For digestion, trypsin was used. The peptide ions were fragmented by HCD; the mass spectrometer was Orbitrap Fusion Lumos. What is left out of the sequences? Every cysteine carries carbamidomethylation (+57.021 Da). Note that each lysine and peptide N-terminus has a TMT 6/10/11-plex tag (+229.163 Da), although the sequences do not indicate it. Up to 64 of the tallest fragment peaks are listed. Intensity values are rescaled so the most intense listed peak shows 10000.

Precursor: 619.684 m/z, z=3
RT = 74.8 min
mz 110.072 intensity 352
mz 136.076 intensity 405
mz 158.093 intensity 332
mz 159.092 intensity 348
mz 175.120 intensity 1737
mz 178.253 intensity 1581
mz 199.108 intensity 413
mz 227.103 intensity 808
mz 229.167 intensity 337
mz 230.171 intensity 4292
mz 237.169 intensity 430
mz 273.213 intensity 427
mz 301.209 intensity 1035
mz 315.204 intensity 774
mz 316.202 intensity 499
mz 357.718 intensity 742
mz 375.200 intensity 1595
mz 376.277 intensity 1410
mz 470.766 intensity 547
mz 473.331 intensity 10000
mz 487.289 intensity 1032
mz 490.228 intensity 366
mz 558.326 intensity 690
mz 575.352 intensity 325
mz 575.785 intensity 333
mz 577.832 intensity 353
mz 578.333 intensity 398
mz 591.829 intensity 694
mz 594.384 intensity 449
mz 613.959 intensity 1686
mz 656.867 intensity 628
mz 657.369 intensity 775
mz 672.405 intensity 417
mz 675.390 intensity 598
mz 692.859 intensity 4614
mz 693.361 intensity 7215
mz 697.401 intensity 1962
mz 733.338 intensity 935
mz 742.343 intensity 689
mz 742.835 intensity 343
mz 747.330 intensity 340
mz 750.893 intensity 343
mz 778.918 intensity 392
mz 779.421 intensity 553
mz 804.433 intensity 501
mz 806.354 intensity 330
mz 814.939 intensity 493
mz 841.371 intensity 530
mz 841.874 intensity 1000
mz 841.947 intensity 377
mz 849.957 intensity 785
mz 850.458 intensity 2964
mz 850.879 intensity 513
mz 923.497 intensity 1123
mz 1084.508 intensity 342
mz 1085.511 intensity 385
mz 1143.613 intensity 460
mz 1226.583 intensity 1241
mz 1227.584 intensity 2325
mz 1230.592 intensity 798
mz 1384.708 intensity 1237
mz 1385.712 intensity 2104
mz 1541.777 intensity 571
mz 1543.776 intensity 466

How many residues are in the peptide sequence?
Residue count: 12.

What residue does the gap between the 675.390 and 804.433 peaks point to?
Subtraction gives 129.043, which matches the residue mass of glutamate (E) (129.043).

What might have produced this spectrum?
* AWARPELESDPK, 99%

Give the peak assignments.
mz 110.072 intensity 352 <?>
mz 136.076 intensity 405 <?>
mz 158.093 intensity 332 <?>
mz 159.092 intensity 348 <Imm-W>
mz 175.120 intensity 1737 <?>
mz 178.253 intensity 1581 <?>
mz 199.108 intensity 413 <?>
mz 227.103 intensity 808 <?>
mz 229.167 intensity 337 <?>
mz 230.171 intensity 4292 <tag ion>
mz 237.169 intensity 430 <y2++>
mz 273.213 intensity 427 <a1>
mz 301.209 intensity 1035 <b1>
mz 315.204 intensity 774 <?>
mz 316.202 intensity 499 <?>
mz 357.718 intensity 742 <b4++>
mz 375.200 intensity 1595 <?>
mz 376.277 intensity 1410 <y1>
mz 470.766 intensity 547 <b6++>
mz 473.331 intensity 10000 <y2>
mz 487.289 intensity 1032 <b2>
mz 490.228 intensity 366 <?>
mz 558.326 intensity 690 <b3>
mz 575.352 intensity 325 <?>
mz 575.785 intensity 333 <?>
mz 577.832 intensity 353 <?>
mz 578.333 intensity 398 <?>
mz 591.829 intensity 694 <b8++>
mz 594.384 intensity 449 <?>
mz 613.959 intensity 1686 <?>
mz 656.867 intensity 628 <?>
mz 657.369 intensity 775 <?>
mz 672.405 intensity 417 <?>
mz 675.390 intensity 598 <y4>
mz 692.859 intensity 4614 <b10++>
mz 693.361 intensity 7215 <b10++ isotope>
mz 697.401 intensity 1962 <b4-NH3>
mz 733.338 intensity 935 <?>
mz 742.343 intensity 689 <?>
mz 742.835 intensity 343 <?>
mz 747.330 intensity 340 <?>
mz 750.893 intensity 343 <?>
mz 778.918 intensity 392 <y11++>
mz 779.421 intensity 553 <y11++ isotope>
mz 804.433 intensity 501 <y5>
mz 806.354 intensity 330 <?>
mz 814.939 intensity 493 <?>
mz 841.371 intensity 530 <?>
mz 841.874 intensity 1000 <?>
mz 841.947 intensity 377 <?>
mz 849.957 intensity 785 <?>
mz 850.458 intensity 2964 <?>
mz 850.879 intensity 513 <?>
mz 923.497 intensity 1123 <b6-NH3>
mz 1084.508 intensity 342 <?>
mz 1085.511 intensity 385 <?>
mz 1143.613 intensity 460 <y8>
mz 1226.583 intensity 1241 <?>
mz 1227.584 intensity 2325 <?>
mz 1230.592 intensity 798 <?>
mz 1384.708 intensity 1237 <b10>
mz 1385.712 intensity 2104 <?>
mz 1541.777 intensity 571 <?>
mz 1543.776 intensity 466 <?>

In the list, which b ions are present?
b1, b2, b3, b4, b6, b8 and b10.

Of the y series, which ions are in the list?
y1, y2, y4, y5, y8 and y11.

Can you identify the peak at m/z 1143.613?
At m/z 1143.613 the ion is y8, which denotes the last 8 residues (PELESDPK), charge 1+.